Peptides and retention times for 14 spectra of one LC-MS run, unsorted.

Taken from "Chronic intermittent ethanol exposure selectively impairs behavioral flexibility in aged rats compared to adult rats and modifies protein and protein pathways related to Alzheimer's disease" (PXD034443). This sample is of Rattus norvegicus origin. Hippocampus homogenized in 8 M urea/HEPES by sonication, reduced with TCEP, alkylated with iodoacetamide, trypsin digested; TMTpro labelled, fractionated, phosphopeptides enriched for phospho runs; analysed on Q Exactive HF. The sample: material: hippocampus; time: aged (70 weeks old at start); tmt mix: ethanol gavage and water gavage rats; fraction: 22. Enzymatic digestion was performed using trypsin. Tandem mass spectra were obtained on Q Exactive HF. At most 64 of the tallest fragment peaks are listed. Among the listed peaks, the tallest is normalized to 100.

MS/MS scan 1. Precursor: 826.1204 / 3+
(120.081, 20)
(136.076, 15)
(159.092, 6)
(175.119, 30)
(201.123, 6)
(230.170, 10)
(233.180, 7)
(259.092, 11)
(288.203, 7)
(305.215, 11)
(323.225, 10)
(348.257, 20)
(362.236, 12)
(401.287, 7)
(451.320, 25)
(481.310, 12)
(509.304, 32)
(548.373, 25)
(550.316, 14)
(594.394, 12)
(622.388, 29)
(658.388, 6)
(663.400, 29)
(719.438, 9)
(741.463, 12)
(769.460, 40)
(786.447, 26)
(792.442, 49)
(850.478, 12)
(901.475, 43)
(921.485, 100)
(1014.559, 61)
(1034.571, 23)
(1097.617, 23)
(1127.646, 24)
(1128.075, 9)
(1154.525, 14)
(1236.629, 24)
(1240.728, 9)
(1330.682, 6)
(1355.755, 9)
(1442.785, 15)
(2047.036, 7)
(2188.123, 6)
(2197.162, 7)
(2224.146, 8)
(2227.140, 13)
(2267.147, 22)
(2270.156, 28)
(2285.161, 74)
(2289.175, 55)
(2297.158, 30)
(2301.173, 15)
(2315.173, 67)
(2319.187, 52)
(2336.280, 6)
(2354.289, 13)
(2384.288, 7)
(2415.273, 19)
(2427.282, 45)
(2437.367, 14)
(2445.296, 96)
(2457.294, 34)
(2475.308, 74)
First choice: [+304.2071]-ASSIEEISDLILDQQELLR [99%]
Ions assigned: 175.119: y1, 288.203: y2, 305.215: cleaved tag, 348.257: a1, 401.287: y3, 550.316: b3, 658.388: y5, 663.400: b4, 786.447: y6, 792.442: b5, 901.475: y7, 921.485: b6, 1014.559: y8, 1034.571: b7, 1127.646: y9, 1236.629: b9, 1240.728: y10, 1355.755: y11, 1442.785: y12
RT (min): 104.5

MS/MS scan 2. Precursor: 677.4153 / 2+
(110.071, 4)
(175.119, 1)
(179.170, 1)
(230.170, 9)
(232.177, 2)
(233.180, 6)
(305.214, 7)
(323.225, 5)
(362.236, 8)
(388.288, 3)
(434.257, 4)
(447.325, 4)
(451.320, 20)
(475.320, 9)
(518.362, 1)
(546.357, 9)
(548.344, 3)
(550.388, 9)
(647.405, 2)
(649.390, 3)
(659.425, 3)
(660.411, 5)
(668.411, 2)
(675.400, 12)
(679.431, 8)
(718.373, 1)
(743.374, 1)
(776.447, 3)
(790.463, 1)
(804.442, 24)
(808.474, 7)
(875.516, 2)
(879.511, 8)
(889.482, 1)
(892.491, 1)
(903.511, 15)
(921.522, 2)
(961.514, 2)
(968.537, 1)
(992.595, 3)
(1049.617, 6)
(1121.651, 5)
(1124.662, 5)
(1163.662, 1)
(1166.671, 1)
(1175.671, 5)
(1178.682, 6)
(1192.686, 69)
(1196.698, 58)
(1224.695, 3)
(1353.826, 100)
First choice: [+304.2071]-GLAEEVK[+304.2071] [99%]
Ions assigned: 305.214: cleaved tag, 362.236: b1, 447.325: a2, 451.320: y1, 475.320: b2, 518.362: a3, 546.357: b3, 550.388: y2, 647.405: a4, 668.411: parent-H2O(2+), 675.400: b4, 679.431: y3, 776.447: a5, 790.463: y4-H2O, 804.442: b5, 808.474: y4, 875.516: a6, 879.511: y5, 903.511: b6, 992.595: y6, 1353.826: parent
RT (min): 47.4

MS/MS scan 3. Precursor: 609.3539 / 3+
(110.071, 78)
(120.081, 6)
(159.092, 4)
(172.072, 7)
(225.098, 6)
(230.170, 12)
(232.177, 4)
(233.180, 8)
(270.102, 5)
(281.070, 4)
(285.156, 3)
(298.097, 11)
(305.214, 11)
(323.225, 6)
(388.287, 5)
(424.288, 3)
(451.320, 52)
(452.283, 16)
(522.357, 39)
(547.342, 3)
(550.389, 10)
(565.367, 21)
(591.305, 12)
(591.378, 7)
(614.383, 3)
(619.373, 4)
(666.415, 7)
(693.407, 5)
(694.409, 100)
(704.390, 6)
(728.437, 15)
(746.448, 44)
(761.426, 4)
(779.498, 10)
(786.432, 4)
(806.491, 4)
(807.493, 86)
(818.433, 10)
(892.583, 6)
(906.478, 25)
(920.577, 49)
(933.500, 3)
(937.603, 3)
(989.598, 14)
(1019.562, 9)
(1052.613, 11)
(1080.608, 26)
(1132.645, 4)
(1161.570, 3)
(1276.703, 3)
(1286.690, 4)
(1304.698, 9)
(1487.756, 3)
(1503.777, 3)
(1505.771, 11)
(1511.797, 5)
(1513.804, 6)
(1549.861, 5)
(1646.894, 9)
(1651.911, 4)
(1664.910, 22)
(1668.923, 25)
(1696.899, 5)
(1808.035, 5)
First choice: [+304.2071]-FLELLC[+57.0215]HSAK[+304.2071] [99%]
Ions assigned: 110.071: imm(H), 120.081: imm(F), 225.098: int. HS, 270.102: int. C[+57.0215]H-CO, 298.097: int. C[+57.0215]H, 305.214: cleaved tag, 424.288: a1, 451.320: y1, 452.283: b1, 522.357: y2, 565.367: b2, 591.378: y3-H2O, 666.415: a3, 694.409: b3, 728.437: y4-H2O, 746.448: y4, 779.498: a4, 807.493: b4, 892.583: a5, 906.478: y5, 920.577: b5, 1019.562: y6, 1052.613: a6, 1080.608: b6, 1132.645: y7, 1276.703: a8, 1286.690: b8-H2O, 1304.698: b8
RT (min): 77.3

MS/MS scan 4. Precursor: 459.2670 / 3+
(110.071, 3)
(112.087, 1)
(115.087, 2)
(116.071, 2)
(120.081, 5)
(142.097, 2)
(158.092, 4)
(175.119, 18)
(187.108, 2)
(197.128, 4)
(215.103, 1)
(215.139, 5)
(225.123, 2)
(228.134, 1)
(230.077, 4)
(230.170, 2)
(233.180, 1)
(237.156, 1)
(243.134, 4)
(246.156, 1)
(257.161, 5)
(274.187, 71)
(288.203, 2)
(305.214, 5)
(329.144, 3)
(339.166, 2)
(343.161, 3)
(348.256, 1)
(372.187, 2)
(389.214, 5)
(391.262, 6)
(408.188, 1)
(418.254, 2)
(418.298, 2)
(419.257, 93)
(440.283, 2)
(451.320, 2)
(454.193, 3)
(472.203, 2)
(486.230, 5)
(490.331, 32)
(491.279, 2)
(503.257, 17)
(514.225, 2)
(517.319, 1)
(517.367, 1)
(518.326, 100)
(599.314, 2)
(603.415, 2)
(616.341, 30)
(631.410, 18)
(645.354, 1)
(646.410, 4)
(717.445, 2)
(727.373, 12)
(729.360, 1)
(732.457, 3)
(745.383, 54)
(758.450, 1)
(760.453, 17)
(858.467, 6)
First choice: [+304.2071]-NVLELNDVR [99%]
Ions assigned: 112.087: imm(R-NH3), 158.092: y1-NH3, 175.119: y1, 187.108: int. DV-CO, 215.103: int. DV, 215.139: int. LE-CO, 225.123: int. LE-H2O, 228.134: int. LN, 230.077: int. ND, 243.134: int. LE, 257.161: y2-NH3, 274.187: y2, 305.214: cleaved tag, 329.144: int. NDV, 343.161: int. LND, 372.187: y3-NH3, 389.214: y3, 391.262: a1, 419.257: b1, 472.203: int. ELND, 486.230: y4-NH3, 490.331: a2, 503.257: y4, 518.326: b2, 599.314: y5-NH3, 603.415: a3, 616.341: y5, 631.410: b3, 727.373: y6-H2O, 732.457: a4, 745.383: y6, 760.453: b4, 858.467: y7
RT (min): 59.9

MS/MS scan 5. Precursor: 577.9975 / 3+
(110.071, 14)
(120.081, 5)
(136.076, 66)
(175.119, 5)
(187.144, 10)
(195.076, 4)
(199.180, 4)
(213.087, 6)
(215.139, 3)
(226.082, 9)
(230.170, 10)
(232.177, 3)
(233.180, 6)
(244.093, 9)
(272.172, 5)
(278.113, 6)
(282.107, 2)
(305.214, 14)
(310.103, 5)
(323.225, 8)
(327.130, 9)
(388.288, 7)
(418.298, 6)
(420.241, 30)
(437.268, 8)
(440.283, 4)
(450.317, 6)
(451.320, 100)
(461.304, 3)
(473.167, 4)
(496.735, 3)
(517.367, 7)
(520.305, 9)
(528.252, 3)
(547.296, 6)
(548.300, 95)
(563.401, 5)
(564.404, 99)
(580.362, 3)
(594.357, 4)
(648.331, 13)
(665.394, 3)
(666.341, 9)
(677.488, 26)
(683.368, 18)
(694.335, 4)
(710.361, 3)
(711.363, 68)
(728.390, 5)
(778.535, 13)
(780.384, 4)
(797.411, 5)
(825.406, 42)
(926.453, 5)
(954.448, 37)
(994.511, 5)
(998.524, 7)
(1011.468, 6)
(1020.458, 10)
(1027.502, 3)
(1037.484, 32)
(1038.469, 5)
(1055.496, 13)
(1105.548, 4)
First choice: [+304.2071]-DQYNETLLK[+304.2071] [99%]
Ions assigned: 136.076: imm(Y), 187.144: int. TL-CO, 215.139: int. TL, 226.082: int. NE-H2O, 244.093: int. NE, 278.113: int. YN, 305.214: cleaved tag, 420.241: b1, 451.320: y1, 520.305: a2, 548.300: b2, 564.404: y2, 677.488: y3, 683.368: a3, 694.335: b3-NH3, 711.363: b3, 778.535: y4, 797.411: a4, 825.406: b4, 926.453: a5, 954.448: b5, 1027.502: a6, 1037.484: b6-H2O, 1038.469: b6-NH3, 1055.496: b6
RT (min): 58.3

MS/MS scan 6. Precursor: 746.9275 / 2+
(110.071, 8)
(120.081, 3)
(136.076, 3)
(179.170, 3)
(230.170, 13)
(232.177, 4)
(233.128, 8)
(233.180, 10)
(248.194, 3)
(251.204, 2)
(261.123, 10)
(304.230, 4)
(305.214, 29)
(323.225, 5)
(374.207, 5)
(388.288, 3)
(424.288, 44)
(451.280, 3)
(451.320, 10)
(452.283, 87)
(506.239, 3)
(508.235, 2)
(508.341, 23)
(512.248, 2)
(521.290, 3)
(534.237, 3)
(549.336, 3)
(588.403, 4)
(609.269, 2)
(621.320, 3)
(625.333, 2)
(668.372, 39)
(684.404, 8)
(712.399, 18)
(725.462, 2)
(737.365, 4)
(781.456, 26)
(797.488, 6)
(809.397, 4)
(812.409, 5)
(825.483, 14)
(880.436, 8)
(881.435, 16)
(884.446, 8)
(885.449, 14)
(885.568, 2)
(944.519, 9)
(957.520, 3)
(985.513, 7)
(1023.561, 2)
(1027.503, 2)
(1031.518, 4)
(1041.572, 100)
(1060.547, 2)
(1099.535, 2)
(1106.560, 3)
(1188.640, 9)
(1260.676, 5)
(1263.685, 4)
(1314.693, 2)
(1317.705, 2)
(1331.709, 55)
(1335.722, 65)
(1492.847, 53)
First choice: [+304.2071]-FPYLC[+57.0215]GK[+304.2071] [99%]
Ions assigned: 120.081: imm(F), 136.076: imm(Y), 233.128: int. PY-CO, 261.123: int. PY, 305.214: cleaved tag, 374.207: int. PYL, 424.288: a1, 451.320: y1, 452.283: b1, 508.341: y2, 521.290: y6(2+), 534.237: int. PYLC[+57.0215], 549.336: b2, 668.372: y3, 684.404: a3, 712.399: b3, 781.456: y4, 797.488: a4, 825.483: b4, 944.519: y5, 957.520: a5, 985.513: b5, 1041.572: y6, 1492.847: parent
RT (min): 71.5

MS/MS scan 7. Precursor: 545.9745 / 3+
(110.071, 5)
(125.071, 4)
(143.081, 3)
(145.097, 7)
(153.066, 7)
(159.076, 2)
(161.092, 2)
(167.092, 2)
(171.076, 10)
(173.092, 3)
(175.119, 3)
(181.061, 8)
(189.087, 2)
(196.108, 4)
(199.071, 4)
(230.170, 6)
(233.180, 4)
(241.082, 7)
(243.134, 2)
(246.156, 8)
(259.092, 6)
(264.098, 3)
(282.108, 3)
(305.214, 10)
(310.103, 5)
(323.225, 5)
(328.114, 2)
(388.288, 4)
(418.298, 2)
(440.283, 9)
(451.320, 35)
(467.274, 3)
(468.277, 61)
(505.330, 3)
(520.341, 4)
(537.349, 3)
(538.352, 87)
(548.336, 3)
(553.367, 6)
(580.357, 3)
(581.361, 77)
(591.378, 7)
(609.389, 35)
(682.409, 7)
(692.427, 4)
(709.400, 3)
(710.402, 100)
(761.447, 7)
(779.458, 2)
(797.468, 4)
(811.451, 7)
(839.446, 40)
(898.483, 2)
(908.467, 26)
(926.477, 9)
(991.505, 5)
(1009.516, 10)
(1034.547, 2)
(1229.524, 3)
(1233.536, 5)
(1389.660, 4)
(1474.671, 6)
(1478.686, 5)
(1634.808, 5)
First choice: [+304.2071]-YIEESTASK[+304.2071] [99%]
Ions assigned: 145.097: int. TA-CO, 159.076: int. AS, 161.092: int. ST-CO, 171.076: int. ST-H2O, 173.092: int. TA, 189.087: int. ST, 241.082: int. EE-H2O, 243.134: int. IE, 259.092: int. EE, 305.214: cleaved tag, 440.283: a1, 451.320: y1, 468.277: b1, 520.341: y2-H2O, 538.352: y2, 553.367: a2, 581.361: b2, 591.378: y3-H2O, 609.389: y3, 682.409: a3, 692.427: y4-H2O, 710.402: b3, 779.458: y5-H2O, 797.468: y5, 811.451: a4, 839.446: b4, 898.483: a5, 908.467: b5-H2O, 926.477: b5, 1009.516: b6-H2O
RT (min): 44.4

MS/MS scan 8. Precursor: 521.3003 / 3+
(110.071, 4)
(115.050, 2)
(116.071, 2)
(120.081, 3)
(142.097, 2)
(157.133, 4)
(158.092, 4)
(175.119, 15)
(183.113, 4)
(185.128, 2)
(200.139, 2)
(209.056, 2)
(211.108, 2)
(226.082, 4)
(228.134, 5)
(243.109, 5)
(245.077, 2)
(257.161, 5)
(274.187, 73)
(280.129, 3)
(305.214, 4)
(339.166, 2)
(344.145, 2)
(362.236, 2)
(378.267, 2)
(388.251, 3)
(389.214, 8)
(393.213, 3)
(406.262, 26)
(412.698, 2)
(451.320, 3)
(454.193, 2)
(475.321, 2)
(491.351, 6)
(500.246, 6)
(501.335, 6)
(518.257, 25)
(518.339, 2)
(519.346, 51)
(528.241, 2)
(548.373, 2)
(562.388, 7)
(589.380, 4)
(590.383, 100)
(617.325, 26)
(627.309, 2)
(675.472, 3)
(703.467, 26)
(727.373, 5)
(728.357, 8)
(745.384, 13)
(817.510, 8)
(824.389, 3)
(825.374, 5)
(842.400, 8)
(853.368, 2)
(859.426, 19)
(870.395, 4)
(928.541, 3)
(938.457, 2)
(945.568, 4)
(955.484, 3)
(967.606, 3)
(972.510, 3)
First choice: [+304.2071]-TIALNQVEDVR [99%]
Ions assigned: 157.133: int. IA-CO, 158.092: y1-NH3, 175.119: y1, 185.128: int. IA, 200.139: int. LN-CO, 228.134: int. LN, 243.109: int. NQ, 245.077: int. ED, 257.161: y2-NH3, 274.187: y2, 305.214: cleaved tag, 344.145: int. VED, 378.267: a1, 389.214: y3, 406.262: b1, 491.351: a2, 500.246: y4-H2O, 501.335: b2-H2O, 518.257: y4, 519.346: b2, 562.388: a3, 590.383: b3, 617.325: y5, 675.472: a4, 703.467: b4, 727.373: y6-H2O, 728.357: y6-NH3, 745.384: y6, 817.510: b5, 842.400: y7-NH3, 859.426: y7, 928.541: b6-NH3, 945.568: b6, 955.484: y8-NH3, 972.510: y8
RT (min): 60.1

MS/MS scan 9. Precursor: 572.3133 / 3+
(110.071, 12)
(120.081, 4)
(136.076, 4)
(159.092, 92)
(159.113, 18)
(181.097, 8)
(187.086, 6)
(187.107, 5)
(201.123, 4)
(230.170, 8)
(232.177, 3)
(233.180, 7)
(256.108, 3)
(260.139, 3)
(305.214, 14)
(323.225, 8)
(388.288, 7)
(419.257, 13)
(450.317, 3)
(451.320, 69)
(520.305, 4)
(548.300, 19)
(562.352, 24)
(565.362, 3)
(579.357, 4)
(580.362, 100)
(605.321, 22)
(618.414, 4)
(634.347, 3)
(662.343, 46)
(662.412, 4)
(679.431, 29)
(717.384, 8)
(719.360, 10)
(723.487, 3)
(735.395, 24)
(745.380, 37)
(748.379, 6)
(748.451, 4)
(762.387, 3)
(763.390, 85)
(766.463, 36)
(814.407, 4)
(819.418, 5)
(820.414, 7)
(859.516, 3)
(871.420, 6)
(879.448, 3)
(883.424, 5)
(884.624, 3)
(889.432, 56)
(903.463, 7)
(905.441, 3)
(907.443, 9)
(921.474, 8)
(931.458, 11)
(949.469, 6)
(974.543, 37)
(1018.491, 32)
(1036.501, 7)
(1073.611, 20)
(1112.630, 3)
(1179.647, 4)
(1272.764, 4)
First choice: [+304.2071]-NEGGTWSVEK[+304.2071] [99%]
Ions assigned: 159.092: imm(W), 159.113: int. SV-CO, 187.107: int. SV, 305.214: cleaved tag, 419.257: b1, 451.320: y1, 520.305: a2, 548.300: b2, 562.352: y2-H2O, 580.362: y2, 605.321: b3, 634.347: a4, 662.343: b4, 679.431: y3, 735.395: a5, 745.380: b5-H2O, 748.451: y4-H2O, 763.390: b5, 766.463: y4, 921.474: a6, 931.458: b6-H2O, 949.469: b6, 1018.491: b7-H2O, 1036.501: b7
RT (min): 49.7

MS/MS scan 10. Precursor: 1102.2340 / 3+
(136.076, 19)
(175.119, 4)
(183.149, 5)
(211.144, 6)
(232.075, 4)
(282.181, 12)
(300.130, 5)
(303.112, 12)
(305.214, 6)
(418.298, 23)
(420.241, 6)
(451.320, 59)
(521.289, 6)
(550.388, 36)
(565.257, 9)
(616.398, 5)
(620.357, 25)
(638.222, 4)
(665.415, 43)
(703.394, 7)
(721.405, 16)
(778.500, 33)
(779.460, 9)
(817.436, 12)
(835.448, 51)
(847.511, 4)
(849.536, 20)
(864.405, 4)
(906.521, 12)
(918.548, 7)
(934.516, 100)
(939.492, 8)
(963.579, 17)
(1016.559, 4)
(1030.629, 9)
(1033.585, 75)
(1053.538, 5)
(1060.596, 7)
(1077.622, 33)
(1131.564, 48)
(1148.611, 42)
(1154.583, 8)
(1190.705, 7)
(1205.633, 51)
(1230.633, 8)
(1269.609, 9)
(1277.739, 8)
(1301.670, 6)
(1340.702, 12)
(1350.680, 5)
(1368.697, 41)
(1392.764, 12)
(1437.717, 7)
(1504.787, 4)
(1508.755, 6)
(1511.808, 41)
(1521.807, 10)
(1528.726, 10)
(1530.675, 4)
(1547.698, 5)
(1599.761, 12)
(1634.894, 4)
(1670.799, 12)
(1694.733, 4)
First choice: [+304.2071]-DTVTNVVDGYC[+57.0215]AALEDSINNALDVK[+304.2071] [99%]
Ions assigned: 136.076: imm(Y), 232.075: int. C[+57.0215]A, 300.130: int. NNA, 303.112: int. C[+57.0215]AA, 305.214: cleaved tag, 420.241: b1, 451.320: y1, 521.289: b2, 550.388: y2, 620.357: b3, 665.415: y3, 703.394: b4-H2O, 721.405: b4, 778.500: y4, 817.436: b5-H2O, 835.448: b5, 849.536: y5, 906.521: a6, 934.516: b6, 963.579: y6, 1016.559: b7-NH3, 1033.585: b7, 1060.596: y7-NH3, 1077.622: y7, 1148.611: b8, 1190.705: y8, 1205.633: b9, 1277.739: y9, 1340.702: a10, 1350.680: b10-H2O, 1368.697: b10, 1392.764: y10, 1504.787: y11-NH3, 1521.807: y11, 1528.726: b11, 1599.761: b12, 1634.894: y12, 1670.799: b13
RT (min): 102.7

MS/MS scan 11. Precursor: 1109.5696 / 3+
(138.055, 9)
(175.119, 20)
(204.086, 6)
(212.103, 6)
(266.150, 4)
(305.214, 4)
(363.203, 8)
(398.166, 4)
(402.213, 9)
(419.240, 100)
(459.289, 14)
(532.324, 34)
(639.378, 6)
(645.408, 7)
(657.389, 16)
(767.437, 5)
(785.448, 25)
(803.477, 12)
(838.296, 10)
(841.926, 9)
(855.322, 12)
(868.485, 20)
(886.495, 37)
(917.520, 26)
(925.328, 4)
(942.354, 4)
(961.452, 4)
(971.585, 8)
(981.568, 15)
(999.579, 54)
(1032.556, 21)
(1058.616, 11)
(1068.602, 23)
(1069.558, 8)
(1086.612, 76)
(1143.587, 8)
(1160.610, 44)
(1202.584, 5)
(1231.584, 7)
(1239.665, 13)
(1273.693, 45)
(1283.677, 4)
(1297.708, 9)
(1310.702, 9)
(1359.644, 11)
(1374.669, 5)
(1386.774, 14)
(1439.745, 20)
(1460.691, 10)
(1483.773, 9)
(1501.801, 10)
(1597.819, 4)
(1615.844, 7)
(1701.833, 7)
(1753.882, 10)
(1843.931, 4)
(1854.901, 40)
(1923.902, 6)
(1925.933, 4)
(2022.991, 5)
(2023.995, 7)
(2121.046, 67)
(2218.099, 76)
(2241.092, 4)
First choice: [+304.2071]-PGPTQTLSPNGENNNDIIQDNGTIIPFR [98%]
Ions assigned: 175.119: y1, 212.103: int. PN, 305.214: cleaved tag, 398.166: int. PNGE, 402.213: y3-NH3, 419.240: y3, 459.289: b2, 532.324: y4, 639.378: b4-H2O, 645.408: y5, 657.389: b4, 767.437: b5-H2O, 785.448: b5, 803.477: y7, 868.485: b6-H2O, 886.495: b6, 917.520: y8, 971.585: a7, 981.568: b7-H2O, 999.579: b7, 1032.556: y9, 1058.616: a8, 1068.602: b8-H2O, 1086.612: b8, 1143.587: y10-NH3, 1160.610: y10, 1273.693: y11, 1297.708: b10, 1386.774: y12, 1483.773: b12, 1501.801: y13, 1597.819: b13, 1615.844: y14, 1843.931: y16, 1923.902: b16-NH3, 2241.092: y20
RT (min): 85.0

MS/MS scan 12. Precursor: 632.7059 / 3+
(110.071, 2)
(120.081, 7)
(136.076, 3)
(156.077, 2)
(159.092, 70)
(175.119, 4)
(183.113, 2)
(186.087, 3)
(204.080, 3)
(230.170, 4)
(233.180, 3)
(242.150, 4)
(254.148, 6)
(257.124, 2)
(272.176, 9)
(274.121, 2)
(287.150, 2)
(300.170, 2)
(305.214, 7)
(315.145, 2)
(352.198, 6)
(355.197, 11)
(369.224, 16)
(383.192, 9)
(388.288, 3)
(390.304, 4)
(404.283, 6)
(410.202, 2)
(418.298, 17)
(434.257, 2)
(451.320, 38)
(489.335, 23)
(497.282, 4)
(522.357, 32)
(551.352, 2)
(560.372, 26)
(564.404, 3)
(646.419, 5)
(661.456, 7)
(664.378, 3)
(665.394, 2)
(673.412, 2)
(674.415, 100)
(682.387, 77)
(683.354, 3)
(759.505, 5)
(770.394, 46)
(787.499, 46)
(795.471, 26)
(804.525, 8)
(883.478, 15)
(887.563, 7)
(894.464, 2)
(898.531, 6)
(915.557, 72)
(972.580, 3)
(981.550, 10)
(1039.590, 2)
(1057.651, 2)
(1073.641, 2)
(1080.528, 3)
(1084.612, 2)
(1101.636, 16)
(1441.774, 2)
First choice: [+304.2071]-IAANLQWIC[+57.0215]AK[+304.2071] [99%]
Ions assigned: 159.092: imm(W), 186.087: int. AN, 242.150: int. LQ, 257.124: int. AAN, 272.176: int. WI-CO, 274.121: int. IC[+57.0215], 287.150: int. QW-CO, 300.170: int. WI, 305.214: cleaved tag, 315.145: int. QW, 390.304: a1, 418.298: b1, 451.320: y1, 489.335: b2, 522.357: y2, 560.372: b3, 646.419: a4, 664.378: y3-H2O, 674.415: b4, 682.387: y3, 759.505: a5, 787.499: b5, 795.471: y4, 887.563: a6, 898.531: b6-NH3, 915.557: b6, 981.550: y5, 1073.641: a7, 1084.612: b7-NH3, 1101.636: b7
RT (min): 84.7

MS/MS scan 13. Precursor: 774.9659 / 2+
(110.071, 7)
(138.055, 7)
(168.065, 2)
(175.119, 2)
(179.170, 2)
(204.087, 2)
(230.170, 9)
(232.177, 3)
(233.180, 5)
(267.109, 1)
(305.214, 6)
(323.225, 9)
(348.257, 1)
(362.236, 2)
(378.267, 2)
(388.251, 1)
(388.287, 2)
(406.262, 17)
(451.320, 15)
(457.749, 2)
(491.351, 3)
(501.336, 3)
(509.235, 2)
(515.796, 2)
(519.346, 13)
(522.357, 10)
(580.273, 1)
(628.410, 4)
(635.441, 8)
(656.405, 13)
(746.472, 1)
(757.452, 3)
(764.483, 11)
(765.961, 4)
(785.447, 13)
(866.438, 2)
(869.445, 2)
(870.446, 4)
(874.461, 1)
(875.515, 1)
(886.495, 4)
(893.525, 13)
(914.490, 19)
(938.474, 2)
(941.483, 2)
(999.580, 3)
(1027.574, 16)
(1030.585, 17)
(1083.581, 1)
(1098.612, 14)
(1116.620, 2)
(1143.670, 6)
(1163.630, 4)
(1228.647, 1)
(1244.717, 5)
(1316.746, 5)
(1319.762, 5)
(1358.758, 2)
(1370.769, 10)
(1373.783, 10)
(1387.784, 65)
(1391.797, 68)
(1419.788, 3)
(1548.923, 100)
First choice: [+304.2071]-TIHEELAK[+304.2071] [99%]
Ions assigned: 110.071: imm(H), 305.214: cleaved tag, 378.267: a1, 406.262: b1, 451.320: y1, 457.749: b5(2+), 491.351: a2, 501.336: b2-H2O, 509.235: int. IHEE, 515.796: y6(2+), 519.346: b2, 522.357: y2, 628.410: a3, 635.441: y3, 656.405: b3, 746.472: y4-H2O, 757.452: a4, 764.483: y4, 765.961: parent-H2O(2+), 785.447: b4, 875.515: y5-H2O, 886.495: a5, 893.525: y5, 914.490: b5, 999.580: a6, 1027.574: b6, 1030.585: y6, 1098.612: b7, 1143.670: y7, 1548.923: parent
RT (min): 37.9

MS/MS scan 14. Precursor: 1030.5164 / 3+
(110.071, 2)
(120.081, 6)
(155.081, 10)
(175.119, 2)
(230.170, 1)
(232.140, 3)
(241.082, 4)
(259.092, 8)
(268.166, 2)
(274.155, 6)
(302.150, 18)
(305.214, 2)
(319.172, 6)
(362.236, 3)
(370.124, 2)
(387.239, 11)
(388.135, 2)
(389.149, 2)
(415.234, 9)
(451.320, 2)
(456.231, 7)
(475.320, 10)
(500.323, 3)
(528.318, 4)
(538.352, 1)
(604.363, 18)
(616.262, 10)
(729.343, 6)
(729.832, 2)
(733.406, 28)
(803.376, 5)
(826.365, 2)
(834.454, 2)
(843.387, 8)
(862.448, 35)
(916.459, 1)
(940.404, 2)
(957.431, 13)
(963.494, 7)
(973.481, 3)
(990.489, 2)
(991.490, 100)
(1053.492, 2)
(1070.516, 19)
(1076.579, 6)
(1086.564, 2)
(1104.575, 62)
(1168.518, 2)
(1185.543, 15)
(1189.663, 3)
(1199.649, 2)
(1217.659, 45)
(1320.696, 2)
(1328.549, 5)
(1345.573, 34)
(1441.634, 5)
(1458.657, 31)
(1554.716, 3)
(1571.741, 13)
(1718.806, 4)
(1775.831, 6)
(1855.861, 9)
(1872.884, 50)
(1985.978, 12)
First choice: [+304.2071]-GIEEEEILPGFILC[+57.0215]DLNNLC[+57.0215]HSGR [99%]
Ions assigned: 110.071: imm(H), 120.081: imm(F), 155.081: int. PG, 175.119: y1, 232.140: y2, 241.082: int. EE-H2O, 259.092: int. EE, 268.166: int. LPG, 302.150: int. PGF, 305.214: cleaved tag, 319.172: y3, 362.236: b1, 370.124: int. EEE-H2O, 388.135: int. EEE, 389.149: int. LC[+57.0215]D, 415.234: int. LPGF, 456.231: y4, 475.320: b2, 528.318: int. PGFIL, 604.363: b3, 616.262: y5, 729.343: y6, 729.832: y12(2+), 733.406: b4, 826.365: y7-NH3, 834.454: a5, 843.387: y7, 862.448: b5, 940.404: y8-NH3, 957.431: y8, 963.494: a6, 973.481: b6-H2O, 991.490: b6, 1053.492: y9-NH3, 1070.516: y9, 1076.579: a7, 1086.564: b7-H2O, 1104.575: b7, 1168.518: y10-NH3, 1185.543: y10, 1189.663: a8, 1199.649: b8-H2O, 1217.659: b8, 1328.549: y11-NH3, 1345.573: y11, 1441.634: y12-NH3, 1458.657: y12, 1554.716: y13-NH3, 1571.741: y13, 1718.806: y14, 1775.831: y15, 1855.861: y16-NH3, 1872.884: y16, 1985.978: y17
RT (min): 99.2